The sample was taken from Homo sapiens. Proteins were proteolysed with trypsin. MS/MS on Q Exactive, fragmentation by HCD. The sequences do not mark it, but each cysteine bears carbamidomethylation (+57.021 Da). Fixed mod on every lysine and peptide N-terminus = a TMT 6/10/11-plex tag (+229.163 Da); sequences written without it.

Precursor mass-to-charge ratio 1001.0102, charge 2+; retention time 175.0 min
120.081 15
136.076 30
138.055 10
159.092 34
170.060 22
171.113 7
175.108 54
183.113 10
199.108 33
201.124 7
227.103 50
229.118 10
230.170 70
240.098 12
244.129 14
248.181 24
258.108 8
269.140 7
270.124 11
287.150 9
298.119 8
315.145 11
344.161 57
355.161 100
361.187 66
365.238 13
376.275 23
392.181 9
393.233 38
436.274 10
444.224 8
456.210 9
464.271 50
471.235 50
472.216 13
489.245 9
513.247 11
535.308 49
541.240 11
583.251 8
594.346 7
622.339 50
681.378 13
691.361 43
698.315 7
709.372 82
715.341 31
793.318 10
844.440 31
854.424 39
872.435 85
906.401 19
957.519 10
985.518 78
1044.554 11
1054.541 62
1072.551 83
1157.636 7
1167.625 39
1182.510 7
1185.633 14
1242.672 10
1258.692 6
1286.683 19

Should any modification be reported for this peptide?
No modification to report.

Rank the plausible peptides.
YAASSYLSLTPEQWR (90%)

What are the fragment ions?
b1	393.233
b2	464.271
b3	535.308
b4	622.339
b5	709.372
b6	872.435
b7	985.518
b8	1072.551
b9	1185.633
b10	1286.683
b5-H2O	691.361
b6-H2O	854.424
b8-H2O	1054.541
b9-H2O	1167.625
a1	365.238
a2	436.274
a4	594.346
a5	681.378
a6	844.440
a7	957.519
a8	1044.554
a9	1157.636
a10	1258.692
TP-CO internal	171.113
LS-H2O internal	183.113
TP internal	199.108
LS internal	201.124
PE internal	227.103
EQ-H2O internal	240.098
EQ internal	258.108
QW-CO internal	287.150
QW internal	315.145
PEQ internal	355.161
TPEQ internal	456.210
PEQW internal	541.240
immonium Y	136.076
immonium W	159.092
tag ion	230.170